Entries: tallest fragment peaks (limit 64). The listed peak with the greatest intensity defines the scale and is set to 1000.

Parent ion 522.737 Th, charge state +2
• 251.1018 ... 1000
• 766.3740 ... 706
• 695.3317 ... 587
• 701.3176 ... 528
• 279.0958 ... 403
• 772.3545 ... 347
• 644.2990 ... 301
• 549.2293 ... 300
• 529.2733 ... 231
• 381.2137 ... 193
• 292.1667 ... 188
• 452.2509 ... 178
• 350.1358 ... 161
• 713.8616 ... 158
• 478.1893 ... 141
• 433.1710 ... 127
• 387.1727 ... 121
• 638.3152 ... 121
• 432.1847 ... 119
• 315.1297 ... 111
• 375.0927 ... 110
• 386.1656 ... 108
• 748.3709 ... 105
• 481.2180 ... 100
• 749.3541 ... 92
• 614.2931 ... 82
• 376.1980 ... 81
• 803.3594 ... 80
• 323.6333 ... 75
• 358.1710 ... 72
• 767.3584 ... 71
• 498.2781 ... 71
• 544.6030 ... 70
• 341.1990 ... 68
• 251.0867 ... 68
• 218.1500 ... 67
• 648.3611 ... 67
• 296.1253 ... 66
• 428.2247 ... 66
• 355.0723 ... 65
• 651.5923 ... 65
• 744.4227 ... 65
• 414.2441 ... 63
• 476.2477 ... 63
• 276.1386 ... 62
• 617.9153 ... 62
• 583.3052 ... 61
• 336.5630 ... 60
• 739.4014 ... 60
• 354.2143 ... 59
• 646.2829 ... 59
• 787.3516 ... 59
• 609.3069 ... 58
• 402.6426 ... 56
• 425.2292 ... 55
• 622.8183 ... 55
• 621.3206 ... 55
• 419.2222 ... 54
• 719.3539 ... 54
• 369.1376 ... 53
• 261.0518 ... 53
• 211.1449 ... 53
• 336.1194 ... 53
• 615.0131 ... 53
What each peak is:
mz,ion
251.1018,a2
766.3740,y8
695.3317,y7
279.0958,b2
381.2137,y3
292.1667,internal-YK
452.2509,y4
350.1358,b3
638.3152,y6
315.1297,internal-AGDA
749.3541,y8-NH3
218.1500,y2
Match: DYAGDAAYKA
Confidence: 0.99
Calculated mass: 1043.4560 Da | Explained intensity: 42% | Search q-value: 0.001 | Organism: Cicer arietinum | Peptide ends: one end was not made by the enzyme | Order not shown by the fragments: D1-Y2, D5-A6, K9-A10

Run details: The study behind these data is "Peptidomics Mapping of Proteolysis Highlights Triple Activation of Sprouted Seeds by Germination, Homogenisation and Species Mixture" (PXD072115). What were the spectra measured on? timsTOF Pro.